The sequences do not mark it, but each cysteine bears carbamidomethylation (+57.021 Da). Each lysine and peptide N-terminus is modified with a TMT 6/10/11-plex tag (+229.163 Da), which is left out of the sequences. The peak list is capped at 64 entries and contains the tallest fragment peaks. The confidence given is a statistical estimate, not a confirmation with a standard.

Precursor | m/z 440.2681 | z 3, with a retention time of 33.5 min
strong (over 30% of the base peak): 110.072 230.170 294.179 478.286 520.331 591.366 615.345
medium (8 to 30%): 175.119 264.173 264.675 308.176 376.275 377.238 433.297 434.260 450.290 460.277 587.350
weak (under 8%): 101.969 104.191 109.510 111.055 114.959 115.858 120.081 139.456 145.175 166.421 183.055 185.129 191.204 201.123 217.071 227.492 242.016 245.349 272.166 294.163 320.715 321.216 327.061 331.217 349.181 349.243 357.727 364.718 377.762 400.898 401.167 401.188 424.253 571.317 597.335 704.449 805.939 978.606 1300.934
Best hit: FTHIASGK
Conf.: 99%
Mods: only the fixed ones; Molecular formula: C55[13C]8H101N13[15N]2O15; Explained intensity: 69%; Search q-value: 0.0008; Source protein: N-acetylgalactosaminyltransferase 7 (Galnt7, Q9R0C5); Location: 617-624
Interpreted peaks: imm H at 110.072 | imm F at 120.081 | int. IA at 185.129 | intact tag at 230.170 | b3^2 at 308.176 | a1 at 349.243 | b4^2 at 364.718 | y1 at 376.275 | b1 at 377.238 | y2 at 433.297 | precursor-18^3 at 434.260 | a2 at 450.290 | b2-18 at 460.277 | b2 at 478.286 | y3 at 520.331 | a3 at 587.350 | y4 at 591.366 | b3-18 at 597.335 | b3 at 615.345 | y5 at 704.449

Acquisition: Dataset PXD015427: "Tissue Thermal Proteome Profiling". In terms of species, the sample is from Rattus norvegicus. Protein digestion was performed with trypsin. Instrument = Q Exactive; fragmentation = HCD.